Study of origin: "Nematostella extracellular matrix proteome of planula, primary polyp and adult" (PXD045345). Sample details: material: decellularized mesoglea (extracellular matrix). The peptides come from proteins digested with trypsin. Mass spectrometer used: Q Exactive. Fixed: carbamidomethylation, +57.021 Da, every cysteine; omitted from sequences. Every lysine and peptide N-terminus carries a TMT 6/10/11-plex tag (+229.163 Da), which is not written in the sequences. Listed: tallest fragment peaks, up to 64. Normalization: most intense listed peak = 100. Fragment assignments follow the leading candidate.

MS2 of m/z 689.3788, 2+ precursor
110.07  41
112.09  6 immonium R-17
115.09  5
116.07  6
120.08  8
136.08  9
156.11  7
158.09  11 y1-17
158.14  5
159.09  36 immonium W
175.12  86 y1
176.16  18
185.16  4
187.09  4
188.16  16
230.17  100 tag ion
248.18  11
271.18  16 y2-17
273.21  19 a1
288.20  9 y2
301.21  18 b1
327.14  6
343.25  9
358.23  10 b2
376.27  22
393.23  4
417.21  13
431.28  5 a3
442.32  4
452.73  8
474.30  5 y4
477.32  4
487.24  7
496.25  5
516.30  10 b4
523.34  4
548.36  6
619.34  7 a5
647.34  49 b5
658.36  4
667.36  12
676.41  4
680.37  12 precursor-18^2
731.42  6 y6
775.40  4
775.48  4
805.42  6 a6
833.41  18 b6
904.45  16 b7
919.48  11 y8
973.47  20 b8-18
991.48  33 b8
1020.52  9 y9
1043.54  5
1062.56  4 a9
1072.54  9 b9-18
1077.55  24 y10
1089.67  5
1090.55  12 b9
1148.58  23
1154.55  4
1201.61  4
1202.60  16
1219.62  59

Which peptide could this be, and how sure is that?
AGTGMWASVIR [0.99]

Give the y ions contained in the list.
y1, y2, y4, y6, y8, y9 and y10.